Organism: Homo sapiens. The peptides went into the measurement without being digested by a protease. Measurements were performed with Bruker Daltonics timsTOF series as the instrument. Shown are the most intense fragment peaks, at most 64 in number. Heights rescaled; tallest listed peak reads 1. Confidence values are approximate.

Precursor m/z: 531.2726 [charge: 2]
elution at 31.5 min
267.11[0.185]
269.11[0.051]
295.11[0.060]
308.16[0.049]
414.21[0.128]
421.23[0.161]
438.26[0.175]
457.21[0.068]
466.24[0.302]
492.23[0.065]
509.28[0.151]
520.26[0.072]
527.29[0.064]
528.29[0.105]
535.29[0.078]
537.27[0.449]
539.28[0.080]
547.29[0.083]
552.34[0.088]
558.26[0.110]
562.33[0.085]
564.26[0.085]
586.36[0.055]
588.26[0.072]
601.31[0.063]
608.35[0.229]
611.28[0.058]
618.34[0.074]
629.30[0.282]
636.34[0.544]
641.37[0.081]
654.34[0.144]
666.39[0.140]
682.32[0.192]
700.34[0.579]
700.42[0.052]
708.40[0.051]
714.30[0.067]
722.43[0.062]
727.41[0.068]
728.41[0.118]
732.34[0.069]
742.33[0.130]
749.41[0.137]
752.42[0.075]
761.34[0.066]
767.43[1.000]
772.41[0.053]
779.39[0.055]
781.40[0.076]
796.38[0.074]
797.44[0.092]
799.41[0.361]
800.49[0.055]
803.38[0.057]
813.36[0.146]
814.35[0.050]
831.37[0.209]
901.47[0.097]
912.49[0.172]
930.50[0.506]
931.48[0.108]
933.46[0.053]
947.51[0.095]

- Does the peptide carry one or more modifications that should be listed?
  Modifications to report: none.

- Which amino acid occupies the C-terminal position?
  It is leucine or isoleucine (L/I).

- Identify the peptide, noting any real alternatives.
  MYTNLHAVL
ID confidence: confident, 99%

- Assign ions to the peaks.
  552.34 is y5, 666.39 is y6 +N, 767.43 is y7 +T, 930.50 is y8 +Y, 295.11 is b2 +MY, 831.37 is b7, 749.41 is y7-18, 912.49 is y8-18, 742.33 is b6-18, 813.36 is b7-18, 814.35 is b7-17, 457.21 is b8-17^2+, 267.11 is a2, 803.38 is a7, 466.24 is int(TNLH)

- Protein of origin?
  Prostacyclin synthase (PTGIS, Q16647), residues 140 to 148.

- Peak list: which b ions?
  b2 and b7.

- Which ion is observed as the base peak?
  The annotation at m/z 767.43 is y7, which stands for the last 7 residues (TNLHAVL), charge 1+.